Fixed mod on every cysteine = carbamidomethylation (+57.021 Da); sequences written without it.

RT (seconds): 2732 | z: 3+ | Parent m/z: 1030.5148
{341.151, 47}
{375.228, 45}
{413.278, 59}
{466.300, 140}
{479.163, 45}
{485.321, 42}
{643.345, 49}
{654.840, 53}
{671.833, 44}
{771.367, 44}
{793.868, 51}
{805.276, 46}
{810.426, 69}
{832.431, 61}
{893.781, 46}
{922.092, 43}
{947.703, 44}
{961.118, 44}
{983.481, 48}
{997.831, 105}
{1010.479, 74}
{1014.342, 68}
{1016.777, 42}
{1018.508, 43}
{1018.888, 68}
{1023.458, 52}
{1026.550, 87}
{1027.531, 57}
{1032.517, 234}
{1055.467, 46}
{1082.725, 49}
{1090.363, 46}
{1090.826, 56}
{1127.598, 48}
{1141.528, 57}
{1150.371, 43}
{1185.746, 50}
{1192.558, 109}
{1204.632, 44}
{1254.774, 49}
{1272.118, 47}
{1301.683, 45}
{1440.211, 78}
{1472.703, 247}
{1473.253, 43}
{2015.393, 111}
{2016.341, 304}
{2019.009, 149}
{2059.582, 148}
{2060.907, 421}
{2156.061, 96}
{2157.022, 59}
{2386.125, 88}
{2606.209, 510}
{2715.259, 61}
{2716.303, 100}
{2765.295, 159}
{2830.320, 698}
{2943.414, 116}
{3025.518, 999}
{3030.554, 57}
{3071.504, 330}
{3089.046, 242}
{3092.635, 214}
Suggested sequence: VILSAPSKDDTPM(+15.99)FVMGVNHTELTDDIK
Chance of being right: 0.85
Not ruled out: nothing close
PTMs: oxidation on M13
Molecular formula: C134H217N33O46S2
Theoretical neutral mass: 3088.5097 Da
Matched intensity: 30%
Protein match: Glyceraldehyde-3-phosphate dehydrogenase (gap, A0A3M7L5I1)
Residues: 118-145
Protein's organism: Chryseobacterium nematophagum
Fragment ions: 375.228 y3; 1472.703 y13; 2606.209 y23; 413.278 b4; 1026.550 b10; 1127.598 b11; 2019.009 b19; 2156.061 b20; 2386.125 b22; 2715.259 b25; 2830.320 b26; 2943.414 b27; 466.300 b5-H2O

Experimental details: Source species: Chryseobacterium nematophagum. Experimental condition: material: culture supernatant (secreted proteins); time: overnight culture; extract: TCA precipitation. Proteins were proteolysed with trypsin. The mass spectrometer was timsTOF HT.